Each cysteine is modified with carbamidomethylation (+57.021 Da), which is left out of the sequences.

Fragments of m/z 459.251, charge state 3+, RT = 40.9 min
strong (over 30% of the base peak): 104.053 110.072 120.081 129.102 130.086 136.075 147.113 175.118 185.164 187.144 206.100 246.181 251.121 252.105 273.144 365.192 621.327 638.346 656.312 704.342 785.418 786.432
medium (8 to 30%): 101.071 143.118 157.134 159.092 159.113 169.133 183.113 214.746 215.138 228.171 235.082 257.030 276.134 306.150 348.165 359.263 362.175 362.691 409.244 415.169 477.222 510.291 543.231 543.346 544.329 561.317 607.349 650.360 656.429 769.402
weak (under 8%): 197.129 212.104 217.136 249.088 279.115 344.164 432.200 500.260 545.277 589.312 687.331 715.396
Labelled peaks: 147.113 y1 +K | 187.144 y3 2+ +IL | 365.192 b3 +LNH | 656.312 b5 +YQ | 129.102 y1-H2O | 130.086 y1-NH3 | 348.165 b3-NH3 | 344.164 M(ox)TI-H2O internal | 362.175 M(ox)TI internal | 543.231 NHYQ internal | 101.071 imm(Q) | 104.053 imm(M) | 110.072 imm(H) | 136.075 imm(Y)
Likeliest peptide: LNHYQVM(ox)TILK (0.90)
PTMs: oxidation on M7 | Chemical formula: C62H102N16O17S | Matched intensity: 39% | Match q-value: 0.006 | Observed mass: 1374.731 Da | Order not fixed by the main ion series: L1-H3, Y4-Q5, V6-T8
Looks chimeric with: MFQTYVK (2+, m/z 458.73): 246.181 y2 | 279.115 b2 | 409.244 y3 | 510.291 y4 | 638.346 y5 | 785.418 y6

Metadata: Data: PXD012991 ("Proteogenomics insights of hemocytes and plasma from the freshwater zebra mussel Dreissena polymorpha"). This one is from Dreissena polymorpha. Proteins were digested with trypsin. Spectrometer: Q Exactive.